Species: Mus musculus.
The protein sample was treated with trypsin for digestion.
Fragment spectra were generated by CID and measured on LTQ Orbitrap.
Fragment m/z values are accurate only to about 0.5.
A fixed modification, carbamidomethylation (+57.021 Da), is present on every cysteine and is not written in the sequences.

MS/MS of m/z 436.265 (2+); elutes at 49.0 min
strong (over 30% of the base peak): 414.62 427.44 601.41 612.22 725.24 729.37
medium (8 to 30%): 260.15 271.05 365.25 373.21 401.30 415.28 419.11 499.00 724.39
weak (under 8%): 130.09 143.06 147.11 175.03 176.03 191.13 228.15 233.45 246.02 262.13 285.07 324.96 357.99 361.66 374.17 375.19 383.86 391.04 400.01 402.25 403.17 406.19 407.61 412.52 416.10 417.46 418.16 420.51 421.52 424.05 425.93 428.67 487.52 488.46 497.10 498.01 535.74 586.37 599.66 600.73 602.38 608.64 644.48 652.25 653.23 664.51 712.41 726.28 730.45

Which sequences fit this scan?
(carb)-VQEVLLK (prob. 90%)

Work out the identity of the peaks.
143.06 b1
147.11 y1
260.15 y2
271.05 b2
365.25 y6^2
373.21 y3
427.44 prec-18^2
601.41 y5
602.38 y5 iso1
612.22 b5
725.24 b6
726.28 b6 iso1
729.37 y6
730.45 y6 iso1

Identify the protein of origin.
Hypoxia up-regulated protein 1 (Hyou1, Q9JKR6), residues 392 to 398.

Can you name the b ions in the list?
b1, b2, b5 and b6.

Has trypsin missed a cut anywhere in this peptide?
Missed sites: 0.